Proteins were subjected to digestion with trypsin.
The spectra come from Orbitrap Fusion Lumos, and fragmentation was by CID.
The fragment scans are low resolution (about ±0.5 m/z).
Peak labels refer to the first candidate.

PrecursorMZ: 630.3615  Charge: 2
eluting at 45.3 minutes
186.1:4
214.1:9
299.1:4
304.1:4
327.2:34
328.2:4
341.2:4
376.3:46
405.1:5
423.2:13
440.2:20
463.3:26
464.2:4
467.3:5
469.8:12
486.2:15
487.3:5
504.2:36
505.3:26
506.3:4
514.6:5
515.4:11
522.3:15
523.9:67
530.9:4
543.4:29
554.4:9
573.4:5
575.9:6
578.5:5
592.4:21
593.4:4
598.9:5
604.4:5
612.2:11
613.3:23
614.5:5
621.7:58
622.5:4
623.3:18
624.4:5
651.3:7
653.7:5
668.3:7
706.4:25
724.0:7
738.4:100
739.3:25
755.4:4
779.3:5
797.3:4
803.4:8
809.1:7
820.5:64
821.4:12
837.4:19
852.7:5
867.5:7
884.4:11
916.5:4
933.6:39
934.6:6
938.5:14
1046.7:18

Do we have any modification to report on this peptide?
Modified: yes (a TMT 6/10/11-plex tag on K9).

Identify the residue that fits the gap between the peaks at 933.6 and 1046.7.
The distance between the peaks is 113.1, which fits the residue mass of leucine or isoleucine (L/I), 113.1.

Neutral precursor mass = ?
Multiplying (m/z − 1.00728) by 2 gives a neutral mass of 1258.708 Da.

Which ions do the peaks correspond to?
738.4,b7-17
523.9,y7(2+)
820.5,y5
621.7,precursor-18(2+)
376.3,y1
933.6,y6
327.2,b3
505.3,y2
739.3,b7-17 iso1
706.4,y4
592.4,y3
440.2,b4
1046.7,y7
423.2,b4-17
821.4,y5 iso1
884.4,b8
554.4,b5
214.1,b2
803.4,y5-17
651.3,b6-17
668.3,b6
867.5,b8-17
934.6,y6 iso1
467.3,y6(2+)
573.4,y8(2+)
186.1,a2
916.5,y6-17
299.1,a3
755.4,b7
506.3,y2 iso1
593.4,y3 iso1

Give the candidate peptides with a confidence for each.
NVLLNNSEK(tmt) - 99%